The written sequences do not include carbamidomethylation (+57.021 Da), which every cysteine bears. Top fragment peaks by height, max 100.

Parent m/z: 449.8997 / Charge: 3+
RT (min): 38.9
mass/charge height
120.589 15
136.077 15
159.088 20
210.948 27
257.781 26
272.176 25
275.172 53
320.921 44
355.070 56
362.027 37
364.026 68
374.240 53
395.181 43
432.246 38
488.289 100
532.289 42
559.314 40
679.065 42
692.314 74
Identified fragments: y4 (488.289), b4 (532.289), y5 (559.314), b5 (692.314)
Best candidate: FRLDCPAALER
Assignment confidence: good
Mods: only the fixed ones
Chemical formula: C58H94N18O17S
Explained intensity: 31%
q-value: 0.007
Source protein: Vacuolar protein sorting-associated protein 28 homolog (Vps28, Q9V359)
Protein positions: 87-97
Species: Drosophila melanogaster
Measured neutral mass: 1346.677 Da
Residues whose order the peaks leave open: F1-D4, A8-R11

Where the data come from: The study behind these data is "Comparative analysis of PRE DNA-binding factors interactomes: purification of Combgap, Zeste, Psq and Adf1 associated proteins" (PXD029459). Sample: Drosophila melanogaster. Conditions of this sample: strain: S2 cells; material: nuclear extract; extract: immunoprecipitation eluate. The peptides result from digestion with trypsin. Measured on Orbitrap Fusion Lumos.